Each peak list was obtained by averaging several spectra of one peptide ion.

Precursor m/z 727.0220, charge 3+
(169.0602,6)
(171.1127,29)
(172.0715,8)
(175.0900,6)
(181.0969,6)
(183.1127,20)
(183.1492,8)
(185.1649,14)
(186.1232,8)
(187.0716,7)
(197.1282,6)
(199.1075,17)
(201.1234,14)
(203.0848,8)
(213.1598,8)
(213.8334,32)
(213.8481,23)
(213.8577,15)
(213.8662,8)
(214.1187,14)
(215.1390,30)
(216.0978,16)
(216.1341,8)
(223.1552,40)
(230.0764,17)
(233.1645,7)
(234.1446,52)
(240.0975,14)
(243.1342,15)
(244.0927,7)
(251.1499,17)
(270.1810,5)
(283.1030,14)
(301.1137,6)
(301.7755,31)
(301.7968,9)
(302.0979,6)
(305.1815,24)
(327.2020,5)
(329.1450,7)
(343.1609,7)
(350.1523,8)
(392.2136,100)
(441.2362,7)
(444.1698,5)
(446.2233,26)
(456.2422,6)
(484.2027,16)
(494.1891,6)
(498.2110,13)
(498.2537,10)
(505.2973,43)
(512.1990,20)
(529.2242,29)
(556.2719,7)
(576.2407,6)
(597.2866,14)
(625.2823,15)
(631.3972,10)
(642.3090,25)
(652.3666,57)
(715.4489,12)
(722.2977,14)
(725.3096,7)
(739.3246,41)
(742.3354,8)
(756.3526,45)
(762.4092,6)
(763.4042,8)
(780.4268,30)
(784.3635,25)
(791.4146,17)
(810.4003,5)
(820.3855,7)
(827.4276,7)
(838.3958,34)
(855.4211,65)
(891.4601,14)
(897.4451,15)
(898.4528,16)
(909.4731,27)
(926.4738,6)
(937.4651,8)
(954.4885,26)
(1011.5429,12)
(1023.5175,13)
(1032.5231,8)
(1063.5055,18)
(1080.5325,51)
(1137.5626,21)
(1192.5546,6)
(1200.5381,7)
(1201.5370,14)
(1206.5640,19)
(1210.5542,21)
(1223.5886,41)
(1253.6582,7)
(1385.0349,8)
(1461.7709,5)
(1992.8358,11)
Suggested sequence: LGEDNINVVE[Oxidation]GNEQFISASK - 99%
PTMs: oxidation on E10
Chemical formula: C92H147N25O36
Calculated mass: 2178.0441 Da
Share of listed intensity explained: 55%
Bond coverage: 15 of 19
Assignments: [(169.0602, "int. GE-H2O"), (171.1127, "b2"), (172.0715, "int. GN"), (183.1127, "int. IS-H2O"), (186.1232, "int. NV-CO"), (187.0716, "int. GE"), (201.1234, "int. IS"), (214.1187, "int. NV"), (216.0978, "int. NE-CO"), (216.1341, "y2-H2O"), (230.0764, "int. DN"), (234.1446, "y2"), (244.0927, "int. NE"), (283.1030, "int. GNE-H2O"), (301.1137, "int. GNE"), (302.0979, "int. GED"), (305.1815, "y3"), (327.2020, "int. INV"), (343.1609, "int. DNI"), (392.2136, "y4"), (505.2973, "y5"), (512.1990, "b5-NH3"), (529.2242, "b5"), (625.2823, "b6-NH3"), (642.3090, "b6"), (652.3666, "y6"), (739.3246, "b7-NH3"), (756.3526, "b7"), (762.4092, "y7-H2O"), (763.4042, "y7-NH3"), (780.4268, "y7"), (827.4276, "a8"), (838.3958, "b8-NH3"), (855.4211, "b8"), (891.4601, "y8-H2O"), (909.4731, "y8"), (937.4651, "b9-NH3"), (954.4885, "b9"), (1023.5175, "y9"), (1063.5055, "y10-NH3"), (1080.5325, "y10")]

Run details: Sample organism: Escherichia coli. These are HCD spectra.